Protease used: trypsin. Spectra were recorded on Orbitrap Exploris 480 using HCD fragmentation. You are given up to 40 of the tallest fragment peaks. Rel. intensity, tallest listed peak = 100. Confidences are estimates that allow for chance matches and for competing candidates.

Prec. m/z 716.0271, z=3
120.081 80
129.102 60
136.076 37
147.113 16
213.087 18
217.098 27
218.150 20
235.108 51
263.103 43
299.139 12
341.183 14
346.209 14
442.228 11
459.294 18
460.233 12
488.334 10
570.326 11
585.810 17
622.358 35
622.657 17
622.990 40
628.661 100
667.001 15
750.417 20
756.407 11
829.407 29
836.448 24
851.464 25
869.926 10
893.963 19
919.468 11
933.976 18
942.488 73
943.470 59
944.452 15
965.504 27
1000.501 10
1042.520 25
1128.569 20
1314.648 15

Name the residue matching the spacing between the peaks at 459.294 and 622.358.
Gap: 163.064 | Match: tyrosine (Y) | Residue mass: 163.063

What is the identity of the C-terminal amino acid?
It is lysine (K).

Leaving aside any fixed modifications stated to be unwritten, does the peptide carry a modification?
Nope.

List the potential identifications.
FDPDKTKWYNTQYLQAK
Certainty: 99%
Competing matches: -

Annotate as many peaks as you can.
* 628.661 = y15^3+
* 120.081 = Imm-F
* 942.488 = y15^2+
* 129.102 = y1-H2O
* 235.108 = a2
* 263.103 = b2
* 136.076 = Imm-Y
* 622.358 = y5
* 965.504 = y8
* 851.464 = y7
* 836.448 = y13^2+
* 218.150 = y2
* 1128.569 = y9
* 750.417 = y6
* 893.963 = y14^2+
* 213.087 = DP internal
* 933.976 = y15-NH3^2+
* 459.294 = y4
* 147.113 = y1
* 1314.648 = y10
* 667.001 = y16^3+
* 341.183 = PDK internal
* 346.209 = y3
* 756.407 = PDKTKW internal
* 570.326 = PDKTK internal
* 442.228 = PDKT internal